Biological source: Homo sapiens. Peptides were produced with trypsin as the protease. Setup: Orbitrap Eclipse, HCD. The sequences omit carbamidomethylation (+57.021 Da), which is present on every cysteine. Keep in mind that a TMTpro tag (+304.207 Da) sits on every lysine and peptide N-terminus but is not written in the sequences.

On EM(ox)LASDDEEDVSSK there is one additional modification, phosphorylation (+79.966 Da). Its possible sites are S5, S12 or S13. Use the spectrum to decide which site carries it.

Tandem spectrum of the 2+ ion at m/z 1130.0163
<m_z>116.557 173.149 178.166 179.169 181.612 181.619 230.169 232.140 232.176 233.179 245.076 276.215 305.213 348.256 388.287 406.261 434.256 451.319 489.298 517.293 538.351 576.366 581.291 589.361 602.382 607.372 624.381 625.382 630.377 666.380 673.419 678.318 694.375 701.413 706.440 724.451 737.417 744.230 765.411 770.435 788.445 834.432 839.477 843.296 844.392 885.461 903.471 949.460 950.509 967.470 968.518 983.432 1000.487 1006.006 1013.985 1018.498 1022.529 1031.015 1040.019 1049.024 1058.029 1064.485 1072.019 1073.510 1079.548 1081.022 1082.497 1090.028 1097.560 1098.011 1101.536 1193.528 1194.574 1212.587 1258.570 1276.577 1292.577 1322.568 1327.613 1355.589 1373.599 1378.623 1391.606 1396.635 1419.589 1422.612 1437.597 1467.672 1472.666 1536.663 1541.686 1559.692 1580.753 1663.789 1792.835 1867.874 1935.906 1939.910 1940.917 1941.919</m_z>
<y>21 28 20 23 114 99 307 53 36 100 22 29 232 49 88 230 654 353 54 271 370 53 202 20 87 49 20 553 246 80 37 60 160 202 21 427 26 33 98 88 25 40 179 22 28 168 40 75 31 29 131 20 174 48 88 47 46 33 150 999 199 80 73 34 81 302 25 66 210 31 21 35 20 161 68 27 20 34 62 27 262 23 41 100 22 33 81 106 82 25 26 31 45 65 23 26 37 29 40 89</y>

site: S5 | peptide: EM(ox)LAS(ph)DDEEDVSSK. The evidence from y3 at 625.382, y4 at 724.451 and y7 at 1097.560 fits S5 and not S12. Placement on S5 fits y2 at 538.351, y3 at 625.382 and y4 at 724.451; placement on S13 does not.

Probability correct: 0.99
Peak identities: 451.319 y1, 538.351 y2, 625.382 y3, 724.451 y4, 839.477 y5, 968.518 y6, 1097.560 y7, 1212.587 y8, 1327.613 y9, 434.256 b1, 581.291 b2, 694.375 b3, 765.411 b4, 607.372 y3-H2O, 706.440 y4-H2O, 950.509 y6-H2O, 1079.548 y7-H2O, 1194.574 y8-H2O, 1396.635 y10-H3PO4, 1467.672 y11-H3PO4, 1580.753 y12-H3PO4, 517.293 b2-CH4SO, 630.377 b3-CH4SO, 701.413 b4-CH4SO, 834.432 b5-H3PO4, 949.460 b6-H3PO4, 983.432 b6-CH4SO, 1064.485 b7-H3PO4, 1193.528 b8-H3PO4, 1322.568 b9-H3PO4, 1437.597 b10-H3PO4, 1536.663 b11-H3PO4, 406.261 a1, 666.380 a3, 737.417 a4, 1081.022 p-H3PO4^2, 1098.011 p-CH4SO^2, 245.076 int. DE, 305.213 whole tag